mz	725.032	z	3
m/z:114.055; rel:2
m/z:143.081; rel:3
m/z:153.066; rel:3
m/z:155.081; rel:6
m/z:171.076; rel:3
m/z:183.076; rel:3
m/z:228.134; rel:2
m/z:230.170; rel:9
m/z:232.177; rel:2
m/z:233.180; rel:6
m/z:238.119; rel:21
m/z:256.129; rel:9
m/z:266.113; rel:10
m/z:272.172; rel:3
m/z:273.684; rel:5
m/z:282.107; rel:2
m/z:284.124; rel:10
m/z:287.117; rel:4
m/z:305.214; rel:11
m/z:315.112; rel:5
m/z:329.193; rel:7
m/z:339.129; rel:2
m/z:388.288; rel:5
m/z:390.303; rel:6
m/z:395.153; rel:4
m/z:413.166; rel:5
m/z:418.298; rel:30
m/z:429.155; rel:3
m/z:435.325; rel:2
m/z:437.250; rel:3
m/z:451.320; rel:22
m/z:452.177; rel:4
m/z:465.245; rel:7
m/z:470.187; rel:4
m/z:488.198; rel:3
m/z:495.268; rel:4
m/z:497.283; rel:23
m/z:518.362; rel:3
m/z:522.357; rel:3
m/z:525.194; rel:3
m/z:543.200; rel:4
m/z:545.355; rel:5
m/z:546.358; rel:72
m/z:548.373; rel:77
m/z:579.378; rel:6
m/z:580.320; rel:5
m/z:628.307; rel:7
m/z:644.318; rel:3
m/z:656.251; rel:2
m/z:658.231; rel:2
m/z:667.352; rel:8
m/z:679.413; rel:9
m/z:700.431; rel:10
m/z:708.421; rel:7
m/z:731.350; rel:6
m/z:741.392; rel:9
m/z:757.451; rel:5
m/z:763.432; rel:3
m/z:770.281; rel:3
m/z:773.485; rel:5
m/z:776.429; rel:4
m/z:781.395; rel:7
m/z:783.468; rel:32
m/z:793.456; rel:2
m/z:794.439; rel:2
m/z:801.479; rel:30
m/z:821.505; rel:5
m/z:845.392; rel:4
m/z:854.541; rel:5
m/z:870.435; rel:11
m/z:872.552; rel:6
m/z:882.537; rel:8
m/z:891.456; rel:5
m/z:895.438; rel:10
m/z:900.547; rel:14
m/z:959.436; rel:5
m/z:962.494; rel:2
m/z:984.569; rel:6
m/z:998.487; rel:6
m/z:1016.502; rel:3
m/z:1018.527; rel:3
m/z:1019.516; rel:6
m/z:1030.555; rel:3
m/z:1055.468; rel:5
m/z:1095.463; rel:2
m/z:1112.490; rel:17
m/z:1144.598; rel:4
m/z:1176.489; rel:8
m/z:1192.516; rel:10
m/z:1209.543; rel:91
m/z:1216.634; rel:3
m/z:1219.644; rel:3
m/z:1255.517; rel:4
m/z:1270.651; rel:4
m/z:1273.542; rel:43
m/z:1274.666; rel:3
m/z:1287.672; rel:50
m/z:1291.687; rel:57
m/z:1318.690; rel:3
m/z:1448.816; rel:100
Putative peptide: [+304.2071]-IQPGTVPGC[+57.0215]NNSM[+15.9949]PAGPR
Certainty: 99%
Modified residues: a TMTpro tag on the N-terminus, carbamidomethylation on C9 and oxidation on M13
Chemical formula: C84[13C]7H150N26[15N]2O29S2
Calculated monoisotopic mass: 2172.0740 Da
Bonds covered: 13 of 17
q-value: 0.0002
Residues the ladder does not order: P3-G4, G8-C9, P14-A15, P17-R18
Labelled peaks:
238.12: internal-PGT-H2O
256.13: internal-PGT
272.17: y2
305.21: tag ion
315.11: internal-PGC[+57.0215]
329.19: y3
390.30: a1
418.30: b1
429.16: internal-PGC[+57.0215]N
497.28: y5
518.36: a2
543.20: internal-PGC[+57.0215]NN
546.36: b2
580.32: y6-CH4SO
644.32: y6
667.35: y7-CH4SO
700.43: b4
731.35: y7
773.49: a5
781.40: y8-CH4SO
783.47: b5-H2O
801.48: b5
845.39: y8
872.55: a6
882.54: b6-H2O
895.44: y9-CH4SO
900.55: b6
959.44: y9
1055.47: y10-CH4SO
1112.49: y11-CH4SO
1176.49: y11
1209.54: y12-CH4SO
1273.54: y12

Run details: The sample originates from Rattus norvegicus. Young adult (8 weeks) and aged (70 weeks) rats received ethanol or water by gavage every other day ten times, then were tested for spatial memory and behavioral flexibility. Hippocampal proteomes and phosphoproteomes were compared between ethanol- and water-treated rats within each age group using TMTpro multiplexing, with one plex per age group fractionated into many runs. Experimental condition: material: hippocampus; time: aged (70 weeks old at start); tmt mix: ethanol gavage and water gavage rats; fraction: 4. Protease: trypsin. Instrument | Q Exactive HF.